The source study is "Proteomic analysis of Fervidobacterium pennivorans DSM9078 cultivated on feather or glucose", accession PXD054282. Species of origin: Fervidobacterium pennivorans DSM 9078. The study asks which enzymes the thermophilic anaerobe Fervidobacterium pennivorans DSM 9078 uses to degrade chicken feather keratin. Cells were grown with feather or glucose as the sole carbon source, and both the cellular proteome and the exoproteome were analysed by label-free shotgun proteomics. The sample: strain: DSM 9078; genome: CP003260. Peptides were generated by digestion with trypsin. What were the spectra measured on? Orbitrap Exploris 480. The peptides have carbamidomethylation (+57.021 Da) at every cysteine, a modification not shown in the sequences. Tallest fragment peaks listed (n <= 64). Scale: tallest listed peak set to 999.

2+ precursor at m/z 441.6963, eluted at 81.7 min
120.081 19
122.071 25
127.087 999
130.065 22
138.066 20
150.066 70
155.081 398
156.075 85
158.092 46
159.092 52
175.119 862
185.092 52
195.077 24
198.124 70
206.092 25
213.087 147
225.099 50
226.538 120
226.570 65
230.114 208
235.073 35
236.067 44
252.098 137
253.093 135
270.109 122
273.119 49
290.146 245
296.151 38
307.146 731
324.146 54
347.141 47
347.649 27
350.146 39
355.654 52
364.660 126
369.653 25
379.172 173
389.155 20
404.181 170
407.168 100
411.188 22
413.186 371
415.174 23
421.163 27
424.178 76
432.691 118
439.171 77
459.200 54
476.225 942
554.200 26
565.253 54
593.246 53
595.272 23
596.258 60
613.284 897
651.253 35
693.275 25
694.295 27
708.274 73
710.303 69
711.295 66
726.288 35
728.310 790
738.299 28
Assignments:
y1	175.119
y2	290.146
y3	476.225
y4	613.284
y4++	307.146
y5	728.310
y5++	364.660
y6++	413.186
b2	155.081
b3	270.109
b4	407.168
b5	593.246
b6	708.274
y1-NH3	158.092
y2-NH3	273.119
y3-NH3	459.200
y4-H2O	595.272
y4-NH3	596.258
y5-H2O	710.303
y5-H2O++	355.654
y6-H2O++	404.181
b3-H2O	252.098
b4-H2O	389.155
a2	127.087
a4	379.172
a5	565.253
p-H2O++	432.691
internal PD-CO	185.092
internal PD	213.087
internal DH-CO	225.099
internal DH	253.093
internal HW-CO	296.151
internal HW	324.146
internal PDH	350.146
internal DHW	439.171
internal DHWD	554.200
internal PDHWD	651.253
Imm-W	159.092
Assignment: GPDHWDR, near certain, 99%
Formula: C38H51N13O12
Theoretical neutral mass: 881.3780 Da
Precursor mass error: +0.0 ppm
Bonds covered: 6 of 6
Specificity: one end was not made by the enzyme